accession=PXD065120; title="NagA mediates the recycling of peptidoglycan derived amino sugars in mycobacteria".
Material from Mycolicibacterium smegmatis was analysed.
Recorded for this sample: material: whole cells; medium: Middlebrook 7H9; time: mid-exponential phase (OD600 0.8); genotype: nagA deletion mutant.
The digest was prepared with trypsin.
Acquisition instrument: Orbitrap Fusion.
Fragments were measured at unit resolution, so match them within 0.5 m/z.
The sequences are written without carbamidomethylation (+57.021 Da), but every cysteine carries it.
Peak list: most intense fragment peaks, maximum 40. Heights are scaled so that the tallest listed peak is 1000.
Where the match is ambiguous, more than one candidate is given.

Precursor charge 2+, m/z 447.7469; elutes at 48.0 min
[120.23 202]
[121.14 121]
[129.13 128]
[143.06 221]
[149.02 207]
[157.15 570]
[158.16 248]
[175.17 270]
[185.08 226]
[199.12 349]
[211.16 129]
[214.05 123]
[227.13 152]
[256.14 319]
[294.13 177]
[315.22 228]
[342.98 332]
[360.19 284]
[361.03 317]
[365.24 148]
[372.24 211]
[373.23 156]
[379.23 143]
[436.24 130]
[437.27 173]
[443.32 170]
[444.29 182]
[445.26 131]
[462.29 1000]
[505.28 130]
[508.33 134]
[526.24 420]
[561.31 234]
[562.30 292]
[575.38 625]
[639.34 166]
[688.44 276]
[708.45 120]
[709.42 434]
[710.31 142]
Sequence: AALLFGM(ox)R (high, 90%)
Formula: C40H67N11O10S
Precursor mass error: -0.1 ppm
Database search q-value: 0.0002
Protein match: Enoyl-CoA hydratase (MSMEG_4709, A0R1D1)
Species: Mycolicibacterium smegmatis
Stretches of unproven order: G6-M7
What each peak is:
| m/z | ion |
|---|---|
| 120.23 | Imm-F |
| 143.06 | b2 |
| 157.15 | y1-H2O |
| 175.17 | y1 |
| 256.14 | b3 |
| 361.03 | y3-H2O |
| 379.23 | y3 |
| 526.24 | y4 |
| 639.34 | y5 |